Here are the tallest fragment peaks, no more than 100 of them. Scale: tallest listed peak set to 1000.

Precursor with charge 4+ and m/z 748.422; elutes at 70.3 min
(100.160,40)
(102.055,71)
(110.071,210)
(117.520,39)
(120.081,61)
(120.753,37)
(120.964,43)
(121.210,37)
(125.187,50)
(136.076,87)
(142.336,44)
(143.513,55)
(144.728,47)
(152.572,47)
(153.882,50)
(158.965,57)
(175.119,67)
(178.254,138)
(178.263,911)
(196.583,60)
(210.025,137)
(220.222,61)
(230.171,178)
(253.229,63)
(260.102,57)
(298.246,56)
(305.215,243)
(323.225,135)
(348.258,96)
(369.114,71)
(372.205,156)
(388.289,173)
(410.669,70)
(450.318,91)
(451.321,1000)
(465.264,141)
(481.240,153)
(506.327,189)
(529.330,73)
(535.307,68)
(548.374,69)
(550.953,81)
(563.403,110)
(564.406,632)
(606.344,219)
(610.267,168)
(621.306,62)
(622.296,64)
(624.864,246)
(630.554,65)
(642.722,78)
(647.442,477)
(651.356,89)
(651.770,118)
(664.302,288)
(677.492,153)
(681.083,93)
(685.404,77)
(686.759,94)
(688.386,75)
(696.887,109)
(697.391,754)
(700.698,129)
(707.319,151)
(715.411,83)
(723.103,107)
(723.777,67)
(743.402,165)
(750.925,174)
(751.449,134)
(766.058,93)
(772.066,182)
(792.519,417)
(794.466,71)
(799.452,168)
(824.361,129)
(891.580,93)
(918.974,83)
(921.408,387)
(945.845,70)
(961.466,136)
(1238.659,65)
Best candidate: (+304.21)-ETAHW(+31.99)K(+304.21)PPPWNDVDILK(+304.21), 90%
Modified residues: a TMTpro tag on the N-terminus, dioxidation on W5, a TMTpro tag on K6 and a TMTpro tag on K17
Molecular formula: C120[13C]21H215N27[15N]6O37
Calculated mass: 2989.6483 Da
Bond coverage: 11 of 16
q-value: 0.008
Observed mass: 2989.659 Da
Order not shown by the fragments: E1-T2, P8-D12
Identified fragments:
451.321,y1
697.391,b6^2+
564.406,y2
792.519,y4
305.215,intact tag
606.344,b3
110.071,immonium H
772.066,b14^3+
750.925,y10^2+
799.452,y11^2+
610.267,internal PPWND
743.402,b4
372.205,b4^2+
481.240,b5^2+
677.492,y3
707.319,internal PPPWND
465.264,b6^3+
961.466,b5
700.698,b12^3+
891.580,y5
715.411,a4
688.386,b6-H2O^2+
102.055,immonium E
535.307,b2

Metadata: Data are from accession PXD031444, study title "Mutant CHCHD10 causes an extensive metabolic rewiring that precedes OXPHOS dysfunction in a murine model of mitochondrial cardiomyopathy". organism=Mus musculus. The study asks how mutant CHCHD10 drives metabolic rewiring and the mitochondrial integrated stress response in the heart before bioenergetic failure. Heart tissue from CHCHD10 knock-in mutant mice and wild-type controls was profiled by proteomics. Sample details: material: heart. Proteins were subjected to digestion with trypsin. Precursors were fragmented using HCD; instrument: Orbitrap Fusion Lumos.